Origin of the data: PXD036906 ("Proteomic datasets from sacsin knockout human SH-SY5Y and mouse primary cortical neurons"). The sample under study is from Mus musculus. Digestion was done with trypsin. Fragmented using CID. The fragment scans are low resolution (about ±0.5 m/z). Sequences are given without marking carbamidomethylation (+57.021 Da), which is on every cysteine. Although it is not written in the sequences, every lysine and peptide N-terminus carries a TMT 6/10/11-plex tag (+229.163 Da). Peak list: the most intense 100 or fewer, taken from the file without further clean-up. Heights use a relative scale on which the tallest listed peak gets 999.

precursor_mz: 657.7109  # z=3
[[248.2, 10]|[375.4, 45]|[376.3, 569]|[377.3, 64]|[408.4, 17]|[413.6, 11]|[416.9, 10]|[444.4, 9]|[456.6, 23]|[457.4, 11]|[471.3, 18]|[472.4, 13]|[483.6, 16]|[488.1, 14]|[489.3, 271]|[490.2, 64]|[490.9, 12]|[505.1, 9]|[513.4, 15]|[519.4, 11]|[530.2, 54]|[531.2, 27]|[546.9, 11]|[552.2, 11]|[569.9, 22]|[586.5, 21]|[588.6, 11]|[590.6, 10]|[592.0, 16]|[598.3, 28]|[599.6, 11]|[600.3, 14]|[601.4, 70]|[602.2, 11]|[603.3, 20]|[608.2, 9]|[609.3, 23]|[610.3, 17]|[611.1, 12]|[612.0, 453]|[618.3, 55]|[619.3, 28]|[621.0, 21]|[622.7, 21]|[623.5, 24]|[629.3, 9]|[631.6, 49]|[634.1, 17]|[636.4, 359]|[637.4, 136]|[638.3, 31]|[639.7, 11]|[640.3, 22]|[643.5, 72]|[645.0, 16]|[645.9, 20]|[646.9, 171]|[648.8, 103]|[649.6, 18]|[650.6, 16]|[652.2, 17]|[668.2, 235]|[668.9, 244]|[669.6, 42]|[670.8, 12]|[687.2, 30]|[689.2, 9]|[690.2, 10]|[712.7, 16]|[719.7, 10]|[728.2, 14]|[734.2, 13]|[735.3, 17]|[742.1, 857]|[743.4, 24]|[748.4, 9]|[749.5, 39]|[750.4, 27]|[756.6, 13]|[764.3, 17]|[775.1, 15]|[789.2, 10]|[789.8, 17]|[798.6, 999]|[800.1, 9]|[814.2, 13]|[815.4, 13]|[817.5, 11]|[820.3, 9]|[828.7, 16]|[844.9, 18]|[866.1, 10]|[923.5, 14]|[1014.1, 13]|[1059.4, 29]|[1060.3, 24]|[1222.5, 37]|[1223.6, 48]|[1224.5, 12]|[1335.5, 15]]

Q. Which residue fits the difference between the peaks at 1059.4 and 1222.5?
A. The distance between the peaks is 163.1, which fits the residue mass of tyrosine (Y), 163.1.

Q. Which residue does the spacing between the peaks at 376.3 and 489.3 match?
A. It works out to 113.0, which fits leucine or isoleucine (L/I) (residue mass 113.1).

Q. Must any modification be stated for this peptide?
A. No, there is none to report.

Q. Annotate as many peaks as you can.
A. 376.3: y1 +K, 489.3: y2 +L, 636.4: y3 +F, 749.5: y4 +I, 375.4: y4++, 687.2: b5, 1059.4: b8 +QDE, 530.2: b8++, 1222.5: b9 +Y, 612.0: b9++, 668.2: b10++ +I, 742.1: b11++ +F, 798.6: b12++ +L, 618.3: y3-H2O, 569.9: y7-H2O++, 377.3: y1 iso1, 490.2: y2 iso1, 637.4: y3 iso1, 1060.3: b8 iso1

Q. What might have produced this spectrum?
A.
1) GSLTVQDEYIFLK (confidence 99%)